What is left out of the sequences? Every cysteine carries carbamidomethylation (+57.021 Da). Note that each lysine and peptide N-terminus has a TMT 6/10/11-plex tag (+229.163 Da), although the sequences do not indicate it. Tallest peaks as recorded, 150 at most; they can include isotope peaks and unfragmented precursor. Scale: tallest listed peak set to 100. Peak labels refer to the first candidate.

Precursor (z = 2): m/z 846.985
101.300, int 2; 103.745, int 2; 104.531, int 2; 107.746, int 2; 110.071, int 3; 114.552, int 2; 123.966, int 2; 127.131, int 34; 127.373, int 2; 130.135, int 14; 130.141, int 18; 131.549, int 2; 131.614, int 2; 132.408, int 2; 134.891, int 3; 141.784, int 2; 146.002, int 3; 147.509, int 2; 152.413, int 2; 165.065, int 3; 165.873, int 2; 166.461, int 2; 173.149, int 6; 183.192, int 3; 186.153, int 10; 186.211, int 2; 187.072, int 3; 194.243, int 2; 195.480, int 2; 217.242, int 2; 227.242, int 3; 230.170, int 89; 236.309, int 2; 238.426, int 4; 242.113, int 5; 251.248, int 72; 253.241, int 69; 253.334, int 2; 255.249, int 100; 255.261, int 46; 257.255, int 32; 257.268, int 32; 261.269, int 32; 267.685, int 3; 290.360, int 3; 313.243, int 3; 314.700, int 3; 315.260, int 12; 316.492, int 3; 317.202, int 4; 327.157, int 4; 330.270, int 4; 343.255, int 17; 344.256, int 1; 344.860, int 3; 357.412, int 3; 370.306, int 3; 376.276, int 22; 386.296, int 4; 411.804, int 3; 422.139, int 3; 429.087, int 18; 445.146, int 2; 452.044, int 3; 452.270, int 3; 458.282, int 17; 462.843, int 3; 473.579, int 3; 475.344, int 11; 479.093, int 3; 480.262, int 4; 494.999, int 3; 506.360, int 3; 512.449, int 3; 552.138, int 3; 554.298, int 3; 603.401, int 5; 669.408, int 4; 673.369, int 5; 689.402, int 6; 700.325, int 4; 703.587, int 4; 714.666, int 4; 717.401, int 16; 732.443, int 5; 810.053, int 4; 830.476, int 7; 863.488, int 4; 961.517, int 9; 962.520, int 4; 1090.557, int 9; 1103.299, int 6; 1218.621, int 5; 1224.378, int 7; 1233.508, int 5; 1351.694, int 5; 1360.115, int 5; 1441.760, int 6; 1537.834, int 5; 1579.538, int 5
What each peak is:
| m/z | ion |
|---|---|
| 376.276 | y1 |
| 475.344 | y2 |
| 603.401 | y3 |
| 732.443 | y4 |
| 863.488 | y5 |
| 343.255 | b1 |
| 458.282 | b2 |
| 717.401 | b5 |
| 830.476 | b6 |
| 961.517 | b7 |
| 1090.557 | b8 |
| 1218.621 | b9 |
| 315.260 | a1 |
| 689.402 | a5 |
| 230.170 | cleaved tag |
| 127.131 | reporter ion |
| 130.135 | reporter ion |
| 130.141 | reporter ion |
| 344.256 | b1 isotope |
| 962.520 | b7 isotope |
Assignment: IDTGTIMEQVK
Estimated confidence: very high
Calculated monoisotopic mass: 1691.9534 Da | Intensity explained: 32% | Order not shown by the fragments: T3-T5

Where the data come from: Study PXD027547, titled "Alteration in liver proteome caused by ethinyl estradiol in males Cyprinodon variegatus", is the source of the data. The sample derives from Cyprinodon variegatus. Sample conditions: run type: fraction series; material: liver; sex: male; TMT mix: 5 ethinyl estradiol 100 ng/L pools and 5 solvent control (DMSO) pools; time: 7 days exposure. Peptides were produced with trypsin as the protease. MS used: LTQ Orbitrap Elite.